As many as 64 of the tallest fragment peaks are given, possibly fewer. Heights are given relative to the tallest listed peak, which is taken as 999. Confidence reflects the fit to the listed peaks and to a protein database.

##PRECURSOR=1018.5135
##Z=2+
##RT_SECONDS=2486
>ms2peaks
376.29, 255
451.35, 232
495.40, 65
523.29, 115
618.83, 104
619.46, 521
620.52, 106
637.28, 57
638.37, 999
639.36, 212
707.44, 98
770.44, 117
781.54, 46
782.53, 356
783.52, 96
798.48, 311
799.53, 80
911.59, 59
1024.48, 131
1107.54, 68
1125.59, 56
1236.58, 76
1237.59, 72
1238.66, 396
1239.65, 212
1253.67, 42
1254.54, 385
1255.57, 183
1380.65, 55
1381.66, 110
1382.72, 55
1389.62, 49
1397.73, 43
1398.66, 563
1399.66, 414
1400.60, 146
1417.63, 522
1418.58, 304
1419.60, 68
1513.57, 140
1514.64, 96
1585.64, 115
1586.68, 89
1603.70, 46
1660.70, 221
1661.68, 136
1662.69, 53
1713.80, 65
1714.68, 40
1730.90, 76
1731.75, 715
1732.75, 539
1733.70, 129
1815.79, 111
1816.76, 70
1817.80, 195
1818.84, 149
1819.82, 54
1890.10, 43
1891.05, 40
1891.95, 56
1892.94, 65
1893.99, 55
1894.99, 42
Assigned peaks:
y1+ 451.35
y3+ 619.46
y4+ 782.53
y5+ 911.59
y8+ 1238.66
y9+ 1398.66
y10+ 1513.57
y11+ 1660.70
b1+ 376.29
b2+ 523.29
b3+ 638.37
b4+ 798.48
b6+ 1024.48
b7+ 1125.59
b8+ 1254.54
b9+ 1417.63
b11+ 1585.64
y9-H2O+ 1380.65
y9-NH3+ 1381.66
b7-H2O+ 1107.54
b8-H2O+ 1236.58
a2+ 495.40
a4+ 770.44
a9+ 1389.62
y3+ isotope 620.52
b3+ isotope 639.36
y4+ isotope 783.52
b4+ isotope 799.53
y8+ isotope 1239.65
b8+ isotope 1255.57
y9-NH3+ isotope 1382.72
y9+ isotope 1399.66
b9+ isotope 1418.58
b11+ isotope 1586.68
y11+ isotope 1661.68
Top hit: [+304.2054]-AFDC[+57.0215]PETEYPAK[+304.2054] (0.99)
Modified residues: an iTRAQ 8-plex tag on the N-terminus, carbamidomethylation on C4 and an iTRAQ 8-plex tag on K12
Precursor mass error: -2.8 ppm
Explained intensity: 70%
Backbone bonds with an ion: 9 of 11
Observed mass: 2035.012 Da

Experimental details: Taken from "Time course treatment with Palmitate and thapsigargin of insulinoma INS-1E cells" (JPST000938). Derived from Rattus rattus. Protein digestion was performed with trypsin. The instrument in this experiment was LTQ Orbitrap Velos; ions were fragmented by CID. MS2 resolution: low (0.5 m/z tolerance).